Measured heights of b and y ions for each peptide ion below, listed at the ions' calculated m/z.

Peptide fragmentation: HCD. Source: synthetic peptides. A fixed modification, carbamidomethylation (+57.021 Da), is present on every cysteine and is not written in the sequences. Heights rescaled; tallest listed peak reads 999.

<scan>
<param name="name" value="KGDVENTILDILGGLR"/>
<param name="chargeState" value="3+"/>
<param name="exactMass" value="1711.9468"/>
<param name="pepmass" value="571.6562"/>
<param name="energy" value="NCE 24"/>
<mz_values>258.169 314.711 345.224 372.680 402.246 428.766 429.222 485.764 515.330 543.277 599.819 628.414 743.441 744.352 856.525 857.436 970.520 1085.547 1198.631</mz_values>
<intensity_values>52 67 125 104 999 84 156 77 628 253 119 165 420 435 515 294 76 487 168</intensity_values>
<label>"y5^2" "y6^2" "y3" "b7^2" "y4" "y8^2" "b8^2" "b9^2" "y5" "b10^2" "b11^2" "y6" "y7" "b7" "y8" "b8" "b9" "b10" "b11"</label>
</scan>

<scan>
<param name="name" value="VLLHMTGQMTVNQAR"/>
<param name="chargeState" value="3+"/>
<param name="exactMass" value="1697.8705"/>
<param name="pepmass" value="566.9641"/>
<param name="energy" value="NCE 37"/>
<mz_values>175.119 213.160 246.156 374.215 463.303 488.258 587.326 594.343 688.374 695.391 752.412 819.414 880.471 1105.542</mz_values>
<intensity_values>303 141 100 110 183 999 774 209 763 110 120 327 339 36</intensity_values>
<label>"y1" "b2" "y2" "y3" "b4" "y4" "y5" "b5" "y6" "b6" "b7" "y7" "b8" "y10"</label>
</scan>

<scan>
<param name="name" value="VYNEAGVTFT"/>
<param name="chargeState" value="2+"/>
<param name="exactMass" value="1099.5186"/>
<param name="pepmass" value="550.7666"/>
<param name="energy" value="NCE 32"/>
<mz_values>120.066 263.139 267.134 368.182 377.182 595.309 634.283 733.352 834.399 838.394 1001.457</mz_values>
<intensity_values>171 999 189 28 297 21 222 55 40 39 25</intensity_values>
<label>"y1" "b2" "y2" "y3" "b3" "y6" "b6" "b7" "b8" "y8" "y9"</label>
</scan>